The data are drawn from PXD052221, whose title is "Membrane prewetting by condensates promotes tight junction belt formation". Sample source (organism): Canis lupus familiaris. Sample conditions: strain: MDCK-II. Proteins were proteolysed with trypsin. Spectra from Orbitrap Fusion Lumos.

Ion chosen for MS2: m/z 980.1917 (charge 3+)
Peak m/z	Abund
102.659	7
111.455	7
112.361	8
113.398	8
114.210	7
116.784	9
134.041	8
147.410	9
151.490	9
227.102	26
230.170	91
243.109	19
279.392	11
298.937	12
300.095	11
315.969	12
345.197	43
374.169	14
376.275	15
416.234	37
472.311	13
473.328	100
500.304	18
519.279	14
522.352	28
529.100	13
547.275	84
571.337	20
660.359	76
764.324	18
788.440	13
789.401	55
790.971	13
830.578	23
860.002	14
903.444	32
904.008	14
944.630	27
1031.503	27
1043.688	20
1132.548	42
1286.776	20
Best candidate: [+229.1629]-DAMLENQTPEFFQDVNK[+229.1629]PK[+229.1629]
Est. probability: 99%
Runners-up: nothing close
Molecular formula: C123[13C]12H211N28[15N]3O39S
Theoretical neutral mass: 2937.5515 Da
Precursor error: +0.6 ppm
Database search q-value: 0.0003
Measured neutral mass: 2937.553 Da
Annotated peaks: 376.28 is y1 | 473.33 is y2 | 830.58 is y3 | 944.63 is y4 | 1043.69 is y5 | 522.35 is y5(2+) | 1286.78 is y7 | 790.97 is y9(2+) | 904.01 is y11(2+) | 345.20 is b1 | 416.23 is b2 | 547.28 is b3 | 660.36 is b4 | 789.40 is b5 | 903.44 is b6 | 1031.50 is b7 | 1132.55 is b8 | 519.28 is a3 | 227.10 is internal PE | 243.11 is internal NQ | 374.17 is internal PEF | 472.31 is internal NK[+229.1629] | 764.32 is internal PEFFQD | 230.17 is whole tag